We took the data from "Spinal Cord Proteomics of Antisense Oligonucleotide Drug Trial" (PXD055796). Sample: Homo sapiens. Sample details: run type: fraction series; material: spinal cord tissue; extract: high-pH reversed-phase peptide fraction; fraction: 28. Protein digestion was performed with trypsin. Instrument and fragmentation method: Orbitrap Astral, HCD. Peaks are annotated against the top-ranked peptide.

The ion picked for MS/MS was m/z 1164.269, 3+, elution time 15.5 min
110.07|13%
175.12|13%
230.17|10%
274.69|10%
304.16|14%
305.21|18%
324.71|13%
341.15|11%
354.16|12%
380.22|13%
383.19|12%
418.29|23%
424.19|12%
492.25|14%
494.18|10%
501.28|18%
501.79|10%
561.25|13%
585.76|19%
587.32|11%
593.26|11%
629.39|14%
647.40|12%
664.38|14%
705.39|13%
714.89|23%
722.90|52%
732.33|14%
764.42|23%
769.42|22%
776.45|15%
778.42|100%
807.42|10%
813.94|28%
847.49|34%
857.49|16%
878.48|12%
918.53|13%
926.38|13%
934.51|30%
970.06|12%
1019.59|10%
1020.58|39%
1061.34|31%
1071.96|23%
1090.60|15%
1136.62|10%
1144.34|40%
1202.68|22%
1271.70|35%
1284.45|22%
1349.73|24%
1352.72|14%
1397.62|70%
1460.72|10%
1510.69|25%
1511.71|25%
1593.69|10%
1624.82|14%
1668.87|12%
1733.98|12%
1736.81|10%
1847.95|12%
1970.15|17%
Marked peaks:
y1 175.12
y2 304.16
y6 732.33
y13 1397.62
y14 1510.69
b1 418.29
b4 647.40
b5 776.45
b6 847.49
b7 918.53
b8 1019.59
b9 1090.60
b13^2+ 778.42
b14^2+ 813.94
b16^2+ 934.51
b4-H2O 629.39
b12-H2O^2+ 705.39
b13-H2O^2+ 769.42
int(SHQA) 424.19
Imm-H 110.07
cleaved tag 305.21
y14 isotope 1511.71
Top candidate: [TMTpro]-LAASEAATAISHQAIQILGGMGYVTEMPAER
Certainty: high
Could also be: none
Calculated monoisotopic mass: 3489.7921 Da; Intensity explained: 42%; Bonds covered: 15 of 30; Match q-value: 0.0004; Protein's organism: Homo sapiens; Neutral mass: 3489.785 Da; Order not fixed by the main ion series: A2-S4, I10-Q13, I15-Q16, G19-T25, E26-A29